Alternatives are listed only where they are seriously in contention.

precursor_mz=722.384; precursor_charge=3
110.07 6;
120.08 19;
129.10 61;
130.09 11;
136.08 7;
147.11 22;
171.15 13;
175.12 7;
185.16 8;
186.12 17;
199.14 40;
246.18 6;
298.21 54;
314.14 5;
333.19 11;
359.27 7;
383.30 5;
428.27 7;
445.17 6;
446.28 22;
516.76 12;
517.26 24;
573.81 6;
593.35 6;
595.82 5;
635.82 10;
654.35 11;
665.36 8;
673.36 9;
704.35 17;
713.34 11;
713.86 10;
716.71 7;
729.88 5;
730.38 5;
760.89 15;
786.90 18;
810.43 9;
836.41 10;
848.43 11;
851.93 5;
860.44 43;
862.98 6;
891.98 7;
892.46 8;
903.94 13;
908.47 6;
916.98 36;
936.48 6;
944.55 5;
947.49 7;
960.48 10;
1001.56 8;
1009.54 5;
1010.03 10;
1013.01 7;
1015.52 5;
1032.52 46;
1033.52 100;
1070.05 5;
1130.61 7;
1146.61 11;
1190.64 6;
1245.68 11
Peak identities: 147.11: y1, 246.18: y2, 359.27: y3, 1130.61: y10, 665.36: y12(2+), 729.88: y13(2+), 786.90: y14(2+), 860.44: y15(2+), 916.98: y16(2+), 654.35: y17(3+), 1009.54: y18(2+), 673.36: y18(3+), 333.19: b3, 446.28: b4, 593.35: b5, 903.94: b16(2+), 960.48: b17(2+), 1010.03: b18(2+), 129.10: y1-18, 130.09: y1-17, 851.93: y15-17(2+), 908.47: y16-17(2+), 428.27: b4-18, 716.71: precursor-17(3+), 120.08: F immonium, 730.38: y13(2+) isotope
Peptide: FGKLFNEAQESLNRGDLVK (prob. 99%)
Calculated monoisotopic mass: 2164.1277 Da
Explained intensity: 40%
Bonds covered: 11 of 18
Observed mass: 2164.130 Da

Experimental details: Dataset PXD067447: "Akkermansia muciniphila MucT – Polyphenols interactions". The origin of the sample is Akkermansia muciniphila ATCC BAA-835. Conditions of this sample: strain: MucT (ATCC BAA-835); material: cells; medium: basal medium; treatment: vehicle control; time: 21 h. Proteolysis was carried out with trypsin. The spectra come from Orbitrap Exploris 480, and fragmentation was by HCD.